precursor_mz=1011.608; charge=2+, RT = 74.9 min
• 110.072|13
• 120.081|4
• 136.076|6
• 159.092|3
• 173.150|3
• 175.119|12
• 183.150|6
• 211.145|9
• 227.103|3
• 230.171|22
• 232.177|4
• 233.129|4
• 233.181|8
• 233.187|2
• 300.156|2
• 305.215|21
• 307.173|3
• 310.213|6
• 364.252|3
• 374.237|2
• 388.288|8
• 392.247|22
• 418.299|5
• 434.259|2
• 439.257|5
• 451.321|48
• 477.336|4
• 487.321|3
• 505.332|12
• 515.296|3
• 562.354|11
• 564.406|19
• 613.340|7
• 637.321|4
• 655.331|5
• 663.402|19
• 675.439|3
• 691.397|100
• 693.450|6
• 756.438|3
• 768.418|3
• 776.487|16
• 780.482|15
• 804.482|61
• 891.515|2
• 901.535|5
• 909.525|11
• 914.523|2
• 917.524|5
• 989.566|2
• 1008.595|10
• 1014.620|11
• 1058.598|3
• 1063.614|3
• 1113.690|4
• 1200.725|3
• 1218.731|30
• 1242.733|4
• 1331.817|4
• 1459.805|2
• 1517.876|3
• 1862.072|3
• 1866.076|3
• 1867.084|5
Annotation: 451.321 -> y1; 564.406 -> y2; 693.450 -> y3; 780.482 -> y4; 909.525 -> y5; 1008.595 -> y6; 1218.731 -> y8; 1331.817 -> y9; 1517.876 -> y11; 392.247 -> b1; 505.332 -> b2; 562.354 -> b3; 691.397 -> b4; 804.482 -> b5; 901.535 -> b6; 1014.620 -> b7; 1113.690 -> b8; 1242.733 -> b9; 675.439 -> y3-18; 891.515 -> y5-18; 1200.725 -> y8-18; 487.321 -> b2-18; 364.252 -> a1; 477.336 -> a2; 663.402 -> a4; 776.487 -> a5; 183.150 -> int IP-28; 211.145 -> int IP; 300.156 -> int LGE; 310.213 -> int PIV; 439.257 -> int PIVE; 655.331 -> int PIVESE; 305.215 -> cleaved tag
Candidate peptides: {"(tmtpro)-SLGEIPIVESEIK(tmtpro)": 0.99}
PTMs: a TMTpro tag on the N-terminus and a TMTpro tag on K13 | Formula: C79[13C]14H158N16[15N]4O28 | Theoretical neutral mass: 2021.1906 Da | Matched intensity: 76% | Backbone bonds with an ion: 12 of 12 | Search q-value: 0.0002 | Taxon: Mus musculus | Precursor neutral mass: 2021.201 Da | Residues whose order the peaks leave open: none

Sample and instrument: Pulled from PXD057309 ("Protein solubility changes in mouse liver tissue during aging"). Source organism: Mus musculus. Protease: trypsin. The mass spectrometer used was Orbitrap Exploris 480, with HCD as the fragmentation method.